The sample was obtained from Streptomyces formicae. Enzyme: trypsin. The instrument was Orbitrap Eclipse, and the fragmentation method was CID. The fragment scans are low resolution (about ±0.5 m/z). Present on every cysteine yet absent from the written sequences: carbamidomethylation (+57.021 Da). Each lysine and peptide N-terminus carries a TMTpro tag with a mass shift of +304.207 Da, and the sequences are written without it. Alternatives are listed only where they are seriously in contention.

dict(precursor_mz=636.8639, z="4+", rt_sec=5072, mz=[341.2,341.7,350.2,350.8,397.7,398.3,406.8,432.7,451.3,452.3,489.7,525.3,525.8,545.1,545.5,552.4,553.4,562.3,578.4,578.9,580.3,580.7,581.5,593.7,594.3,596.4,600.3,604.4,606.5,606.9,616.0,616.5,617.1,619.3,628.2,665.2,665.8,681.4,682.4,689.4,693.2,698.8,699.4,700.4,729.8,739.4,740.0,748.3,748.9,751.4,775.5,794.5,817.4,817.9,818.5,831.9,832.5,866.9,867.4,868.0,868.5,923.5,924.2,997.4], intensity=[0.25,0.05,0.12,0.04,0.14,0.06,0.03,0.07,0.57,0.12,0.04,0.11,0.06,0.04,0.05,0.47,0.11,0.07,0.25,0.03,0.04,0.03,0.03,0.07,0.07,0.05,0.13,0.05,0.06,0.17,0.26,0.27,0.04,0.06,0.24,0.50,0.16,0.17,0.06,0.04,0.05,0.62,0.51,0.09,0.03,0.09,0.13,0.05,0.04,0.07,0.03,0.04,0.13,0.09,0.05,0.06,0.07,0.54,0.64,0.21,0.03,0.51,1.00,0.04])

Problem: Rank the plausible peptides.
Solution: VAEFINAPSRDEVIFTK (99%)

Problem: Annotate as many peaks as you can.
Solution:
| m/z | ion |
|---|---|
| 350.2 | y(3)++ |
| 451.3 | y(1)+ |
| 452.3 | y(1)+ isotope |
| 552.4 | y(2)+ |
| 553.4 | y(2)+ isotope |
| 578.4 | y(7)++ |
| 604.4 | b(3)+ |
| 681.4 | y(3)-H2O+ |
| 699.4 | y(3)+ |
| 700.4 | y(3)+ isotope |
| 739.4 | y(10)-H2O++ |
| 751.4 | b(4)+ |
| 794.5 | y(4)-H2O+ |
| 817.4 | b(12)++ |
| 867.4 | b(13)++ |
| 923.5 | b(14)++ |